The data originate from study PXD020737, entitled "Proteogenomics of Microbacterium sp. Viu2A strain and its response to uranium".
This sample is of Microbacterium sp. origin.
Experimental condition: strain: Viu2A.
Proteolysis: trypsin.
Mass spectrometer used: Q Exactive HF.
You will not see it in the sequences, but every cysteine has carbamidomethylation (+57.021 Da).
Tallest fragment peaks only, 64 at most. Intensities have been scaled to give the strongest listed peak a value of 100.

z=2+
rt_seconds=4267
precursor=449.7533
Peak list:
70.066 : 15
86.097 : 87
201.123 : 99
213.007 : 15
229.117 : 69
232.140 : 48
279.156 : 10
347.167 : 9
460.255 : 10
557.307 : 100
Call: DLLPIDGR
Estimated confidence: firm
PTMs: none | Bond coverage: 5 of 7 | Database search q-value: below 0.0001 | Order not fixed by the main ion series: D1-L2, G7-R8
Ion assignments: 70.066: imm P, 86.097: imm L/I, 201.123: a(2), 229.117: b(2), 232.140: y(2), 279.156: y(5)(2+), 347.167: y(3), 460.255: y(4), 557.307: y(5)